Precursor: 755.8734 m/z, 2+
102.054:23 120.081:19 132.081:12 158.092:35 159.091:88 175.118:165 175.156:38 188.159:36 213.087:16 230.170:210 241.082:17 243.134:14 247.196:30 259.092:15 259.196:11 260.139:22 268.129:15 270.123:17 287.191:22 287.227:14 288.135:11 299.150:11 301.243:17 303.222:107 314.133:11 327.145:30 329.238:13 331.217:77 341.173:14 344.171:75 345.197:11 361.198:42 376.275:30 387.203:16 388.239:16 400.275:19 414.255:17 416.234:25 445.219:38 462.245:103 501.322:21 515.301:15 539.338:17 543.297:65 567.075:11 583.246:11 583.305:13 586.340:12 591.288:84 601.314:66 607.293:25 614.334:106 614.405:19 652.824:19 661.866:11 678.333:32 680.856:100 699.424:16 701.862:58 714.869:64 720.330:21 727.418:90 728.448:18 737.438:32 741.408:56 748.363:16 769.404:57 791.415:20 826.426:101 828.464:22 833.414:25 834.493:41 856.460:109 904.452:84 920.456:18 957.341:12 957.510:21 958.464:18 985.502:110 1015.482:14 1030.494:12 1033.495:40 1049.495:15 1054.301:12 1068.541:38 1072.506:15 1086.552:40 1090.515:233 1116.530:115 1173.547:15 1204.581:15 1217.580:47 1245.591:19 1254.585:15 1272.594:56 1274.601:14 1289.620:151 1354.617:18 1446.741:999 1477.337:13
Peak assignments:
| m/z | ion |
|---|---|
| 175.118 | y1 |
| 361.198 | y2 |
| 462.245 | y3 |
| 591.288 | y4 |
| 720.330 | y5 |
| 833.414 | y6 |
| 904.452 | y7 |
| 1033.495 | y8 |
| 331.217 | b1 |
| 607.293 | b3 |
| 678.333 | b4 |
| 791.415 | b5 |
| 920.456 | b6 |
| 1049.495 | b7 |
| 158.092 | y1-NH3 |
| 344.171 | y2-NH3 |
| 445.219 | y3-NH3 |
| 1015.482 | y8-H2O |
| 1116.530 | y9-CH4SO |
| 414.255 | b2-CH4SO |
| 543.297 | b3-CH4SO |
| 614.334 | b4-CH4SO |
| 727.418 | b5-CH4SO |
| 856.460 | b6-CH4SO |
| 985.502 | b7-CH4SO |
| 1086.552 | b8-CH4SO |
| 303.222 | a1 |
| 102.054 | Imm-E |
| 159.091 | Imm-W |
| 230.170 | intact tag |
Leading candidate: [+229.1629]-TM[+15.9949]EALEETWR - very strong, 99%
Molecular formula: C62[13C]4H104N15[15N]O22S; Precursor error: -0.9 ppm; Matched intensity: 40%; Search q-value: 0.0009; Observed mass: 1509.732 Da; Specificity: one end was not made by the enzyme

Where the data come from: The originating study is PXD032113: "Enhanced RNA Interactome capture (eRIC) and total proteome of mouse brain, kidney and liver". Source organism: Mus musculus. Conditions of this sample: strain: C57BL/6J; genotype: wild type. The protease used was trypsin. Data acquired on Orbitrap Fusion Lumos.